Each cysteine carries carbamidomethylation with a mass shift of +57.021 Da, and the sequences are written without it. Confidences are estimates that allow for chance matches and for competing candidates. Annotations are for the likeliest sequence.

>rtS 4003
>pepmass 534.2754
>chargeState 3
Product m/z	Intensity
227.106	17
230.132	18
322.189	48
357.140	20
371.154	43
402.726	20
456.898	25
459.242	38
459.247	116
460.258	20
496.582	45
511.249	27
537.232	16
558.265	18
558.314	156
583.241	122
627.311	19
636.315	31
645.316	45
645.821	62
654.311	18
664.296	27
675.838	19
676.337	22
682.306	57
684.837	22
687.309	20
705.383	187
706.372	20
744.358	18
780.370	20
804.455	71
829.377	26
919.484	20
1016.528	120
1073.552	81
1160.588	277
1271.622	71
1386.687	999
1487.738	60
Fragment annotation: {"y2": 322.19, "y3": 459.25, "y4": 558.31, "y5": 705.38, "y6": 804.46, "y6++": 402.73, "y7": 919.48, "y8": 1016.53, "y9": 1073.55, "y10": 1160.59, "y11++": 645.32, "y12": 1386.69, "y13": 1487.74, "y13++": 744.36, "y13+++": 496.58, "y11-H2O": 1271.62, "y11-H2O++": 636.32, "y12-H2O++": 684.84, "int SGPD": 357.14, "int PESG": 371.15, "int PESGPD": 583.24, "y11++ M+1": 645.82}
Peptide call: ITPESGPDVFVHFR (prob. 99%)
Elemental formula: C74H109N19O21; Calculated monoisotopic mass: 1599.8045 Da; Mass error: -0.1 ppm; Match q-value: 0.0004; Termini: one end was not made by the enzyme; Order taken from the database: F13-R14

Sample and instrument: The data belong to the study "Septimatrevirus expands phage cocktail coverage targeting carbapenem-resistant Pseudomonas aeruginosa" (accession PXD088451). Proteolysis was carried out with trypsin. Mass spectrometer: timsTOF HT.